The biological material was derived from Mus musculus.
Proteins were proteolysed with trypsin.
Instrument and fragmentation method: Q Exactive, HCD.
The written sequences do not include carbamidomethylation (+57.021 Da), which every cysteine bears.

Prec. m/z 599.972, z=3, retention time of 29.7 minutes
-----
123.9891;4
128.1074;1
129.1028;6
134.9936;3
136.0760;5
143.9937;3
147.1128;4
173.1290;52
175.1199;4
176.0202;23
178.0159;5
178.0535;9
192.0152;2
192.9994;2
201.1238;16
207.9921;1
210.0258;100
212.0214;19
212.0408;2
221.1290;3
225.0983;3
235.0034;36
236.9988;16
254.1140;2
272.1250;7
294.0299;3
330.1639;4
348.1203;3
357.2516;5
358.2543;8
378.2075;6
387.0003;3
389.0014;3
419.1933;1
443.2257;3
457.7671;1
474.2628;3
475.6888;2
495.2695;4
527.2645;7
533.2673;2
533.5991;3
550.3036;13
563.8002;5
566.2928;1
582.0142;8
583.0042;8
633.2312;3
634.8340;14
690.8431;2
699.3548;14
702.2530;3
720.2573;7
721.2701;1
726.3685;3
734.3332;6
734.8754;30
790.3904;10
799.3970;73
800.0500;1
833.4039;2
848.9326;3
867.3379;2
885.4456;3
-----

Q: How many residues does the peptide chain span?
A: Residues: 16.

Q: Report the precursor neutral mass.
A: In daltons, 1796.894, from (m/z − 1.00728) × 3.

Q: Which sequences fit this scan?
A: TVEAEAAHGTVTRHYR (confident, 99%)

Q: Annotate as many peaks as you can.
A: 799.3970 [y14^2], 173.1290 [a2], 734.8754 [y13^2], 201.1238 [b2], 634.8340 [y11^2], 699.3548 [y12^2], 790.3904 [y14-H2O^2], 272.1250 [int(AEA)], 136.0760 [Y immonium], 563.8002 [y9^2], 175.1199 [y1], 495.2695 [y8^2], 330.1639 [b3], 533.5991 [y14^3 iso1], 848.9326 [y15^2], 726.3685 [y13-NH3^2], 254.1140 [int(AEA-H2O)], 690.8431 [y12-NH3^2], 533.2673 [y14^3], 566.2928 [y15^3]